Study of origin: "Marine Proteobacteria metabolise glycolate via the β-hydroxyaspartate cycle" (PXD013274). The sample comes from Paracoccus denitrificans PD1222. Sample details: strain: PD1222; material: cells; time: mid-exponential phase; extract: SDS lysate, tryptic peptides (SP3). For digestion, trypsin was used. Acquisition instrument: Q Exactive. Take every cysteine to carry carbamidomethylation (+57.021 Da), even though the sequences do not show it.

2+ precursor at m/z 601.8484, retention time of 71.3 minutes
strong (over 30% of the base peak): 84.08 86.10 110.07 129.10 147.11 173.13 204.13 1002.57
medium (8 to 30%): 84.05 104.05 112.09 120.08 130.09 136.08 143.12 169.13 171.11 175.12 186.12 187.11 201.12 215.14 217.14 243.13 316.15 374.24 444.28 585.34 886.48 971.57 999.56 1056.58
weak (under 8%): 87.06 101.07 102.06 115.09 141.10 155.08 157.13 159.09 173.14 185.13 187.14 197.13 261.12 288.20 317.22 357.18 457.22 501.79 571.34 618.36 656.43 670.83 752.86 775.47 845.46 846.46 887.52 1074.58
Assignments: y1 at 147.11, y2 at 204.13, y3 at 317.22, y4 at 374.24, y6 at 618.36, y8^2+ at 444.28, y9 at 1002.57, y9^2+ at 501.79, b2 at 201.12, b3 at 316.15, b5 at 585.34, b8 at 886.48, b9 at 999.56, b10 at 1056.58, y1-18 at 129.10, y1-17 at 130.09, y2-18 at 186.12, y2-17 at 187.11, a2 at 173.13, a9 at 971.57, GI-28 internal at 143.12, GI internal at 171.11, imm K-17 at 84.08, imm L/I at 86.10, imm R-17 at 112.09, imm F at 120.08
Rank 1: SIDLRPFGIGK, probability 99%
Modified residues: none; Share of listed intensity explained: 76%; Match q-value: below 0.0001; Taxon: Paracoccus denitrificans; Neutral mass: 1201.682 Da